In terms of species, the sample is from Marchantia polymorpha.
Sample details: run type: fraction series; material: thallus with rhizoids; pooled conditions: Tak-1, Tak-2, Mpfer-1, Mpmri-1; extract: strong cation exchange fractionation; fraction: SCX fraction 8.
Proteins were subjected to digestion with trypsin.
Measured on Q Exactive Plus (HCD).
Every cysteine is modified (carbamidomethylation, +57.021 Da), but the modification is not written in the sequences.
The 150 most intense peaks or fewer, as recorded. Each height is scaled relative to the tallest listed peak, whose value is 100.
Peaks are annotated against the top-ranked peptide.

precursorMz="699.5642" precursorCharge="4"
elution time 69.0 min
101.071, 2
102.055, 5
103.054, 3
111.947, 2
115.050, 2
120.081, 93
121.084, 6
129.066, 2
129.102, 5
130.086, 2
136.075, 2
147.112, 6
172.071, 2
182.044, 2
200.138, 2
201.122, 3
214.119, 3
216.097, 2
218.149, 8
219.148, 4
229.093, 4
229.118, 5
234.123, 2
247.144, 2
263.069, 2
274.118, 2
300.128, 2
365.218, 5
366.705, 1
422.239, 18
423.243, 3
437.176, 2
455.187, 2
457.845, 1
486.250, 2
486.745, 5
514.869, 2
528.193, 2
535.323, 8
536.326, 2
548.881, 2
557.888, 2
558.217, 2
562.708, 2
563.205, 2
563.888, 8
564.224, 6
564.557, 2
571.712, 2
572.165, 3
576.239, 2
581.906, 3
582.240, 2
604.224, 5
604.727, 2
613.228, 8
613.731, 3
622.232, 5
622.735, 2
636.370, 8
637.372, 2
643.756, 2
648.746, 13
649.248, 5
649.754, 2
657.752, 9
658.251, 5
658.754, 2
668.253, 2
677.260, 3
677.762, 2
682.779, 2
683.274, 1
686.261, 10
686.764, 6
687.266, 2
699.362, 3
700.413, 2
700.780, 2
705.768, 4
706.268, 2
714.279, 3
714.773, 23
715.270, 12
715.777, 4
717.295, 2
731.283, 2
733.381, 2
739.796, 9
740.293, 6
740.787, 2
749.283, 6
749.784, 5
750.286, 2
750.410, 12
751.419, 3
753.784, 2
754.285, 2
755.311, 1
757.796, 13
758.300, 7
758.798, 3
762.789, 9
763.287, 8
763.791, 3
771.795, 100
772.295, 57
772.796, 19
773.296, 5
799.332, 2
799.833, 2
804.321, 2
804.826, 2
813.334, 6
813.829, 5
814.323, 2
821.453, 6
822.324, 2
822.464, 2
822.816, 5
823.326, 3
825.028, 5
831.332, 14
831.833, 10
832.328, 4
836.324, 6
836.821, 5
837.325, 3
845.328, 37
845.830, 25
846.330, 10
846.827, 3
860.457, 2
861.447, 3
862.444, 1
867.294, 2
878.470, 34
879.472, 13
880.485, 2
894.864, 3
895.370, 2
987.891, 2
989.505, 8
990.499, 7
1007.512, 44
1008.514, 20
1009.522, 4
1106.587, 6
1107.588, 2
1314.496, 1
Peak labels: 147.112 is y_1 +K; 218.149 is y_2 +A; 365.218 is y_3 +F; 422.239 is y_4 +G; 535.323 is y_5 +L; 636.370 is y_6 +T; 750.410 is y_7 +N; 821.453 is y_8 +A; 878.470 is y_9 +G; 1007.512 is y_10 +E; 1106.587 is y_11 +V; 263.069 is b_2 +DM(+15.99); 867.294 is b_8; 528.193 is b_10^2 +TS; 571.712 is b_11^2 +S; 622.232 is b_12^2 +T; 1314.496 is b_13 +A; 657.752 is b_13^2; 686.261 is b_14^2 +G; 457.845 is b_14^3; 714.773 is b_15^2 +G; 771.795 is b_16^2 +N; 514.869 is b_16^3; 845.328 is b_17^2 +F; 563.888 is b_17^3; 894.864 is b_18^2 +V; 987.891 is b_20^2 +EG; 129.102 is y_1-H2O; 130.086 is y_1-NH3; 200.138 is y_2-H2O; 201.122 is y_2-NH3; 733.381 is y_7-NH3; 366.705 is y_7-H2O^2; 860.457 is y_9-H2O; 861.447 is y_9-NH3; 989.505 is y_10-H2O; 562.708 is b_11-H2O^2; 613.228 is b_12-H2O^2; 648.746 is b_13-H2O^2; 677.260 is b_14-H2O^2; 705.768 is b_15-H2O^2; 762.789 is b_16-H2O^2; 836.324 is b_17-H2O^2; 101.071 is int. AG-CO; 115.050 is int. GG; 129.066 is int. AG; 172.071 is int. GN; 216.097 is int. NT; 219.148 is int. FV-CO; 229.093 is int. GGN; 229.118 is int. VE; 247.144 is int. FV; 300.128 is int. AGGN; 102.055 is imm(E); 120.081 is imm(F); 121.084 is imm(F) isotope; 423.243 is y_4 isotope; 536.326 is y_5 isotope; 563.205 is b_11-H2O^2 isotope; 564.224 is b_17^3 isotope; 564.557 is b_17^3 2nd isotope; 613.731 is b_12-H2O^2 isotope; 622.735 is b_12^2 isotope; 637.372 is y_6 isotope; 649.248 is b_13-H2O^2 isotope; 649.754 is b_13-H2O^2 2nd isotope; 658.251 is b_13^2 isotope; 658.754 is b_13^2 2nd isotope; 677.762 is b_14-H2O^2 isotope; 686.764 is b_14^2 isotope; 687.266 is b_14^2 2nd isotope; 706.268 is b_15-H2O^2 isotope; 715.270 is b_15^2 isotope; 715.777 is b_15^2 2nd isotope; 751.419 is y_7 isotope; 763.287 is b_16-H2O^2 isotope; 763.791 is b_16-H2O^2 2nd isotope; 772.295 is b_16^2 isotope; 772.796 is b_16^2 2nd isotope; 773.296 is b_16^2 3rd isotope; 836.821 is b_17-H2O^2 isotope; 837.325 is b_17-H2O^2 2nd isotope; 845.830 is b_17^2 isotope; 846.330 is b_17^2 2nd isotope; 846.827 is b_17^2 3rd isotope; 862.444 is y_9-NH3 isotope; 879.472 is y_9 isotope; 895.370 is b_18^2 isotope; 1008.514 is y_10 isotope; 1009.522 is y_10 2nd isotope; 1107.588 is y_11 isotope
Leading candidate: DM(+15.99)DGHGTHTSSTAGGNFVEGANTLGFAK (prob. 0.99)
Mods: oxidation on M2
Precursor error: +0.9 ppm
Cleavages seen: 20 of 27
From protein: Subtilisin-like protease SBT5.3 (AXG93_1409s1070, A0A176WHY1)
Protein positions: 210-237
Observed mass: 2794.228 Da